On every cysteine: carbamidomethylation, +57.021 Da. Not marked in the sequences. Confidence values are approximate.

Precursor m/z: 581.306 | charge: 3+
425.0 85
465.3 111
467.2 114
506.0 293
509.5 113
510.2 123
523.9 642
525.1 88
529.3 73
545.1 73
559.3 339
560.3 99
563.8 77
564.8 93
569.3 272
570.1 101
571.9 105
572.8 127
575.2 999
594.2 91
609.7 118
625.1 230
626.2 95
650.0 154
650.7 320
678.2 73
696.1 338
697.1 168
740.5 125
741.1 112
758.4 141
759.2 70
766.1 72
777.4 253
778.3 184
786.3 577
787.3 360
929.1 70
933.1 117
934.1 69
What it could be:
#1 AVFNKEEDIATYTIK (90%)
Modified residues: none; Elemental formula: C79H124N18O26; Bond coverage: 5 of 14; Neutral mass: 1740.896 Da
Annotation: 467.2 (b8^2) | 506.0 (y4-H2O) | 523.9 (b9^2 or y4) | 559.3 (b10^2) | 575.2 (precursor-H2O^3) | 609.7 (b11^2) | 625.1 (y5) | 626.2 (y5 isotope) | 678.2 (y6-H2O) | 696.1 (y6) | 697.1 (y6 isotope) | 786.3 (y13^2) | 933.1 (b8) | 934.1 (b8 isotope)

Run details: Protein cleavage by trypsin. Which fragmentation method? CID. Expect fragment mass errors of up to 0.5 m/z.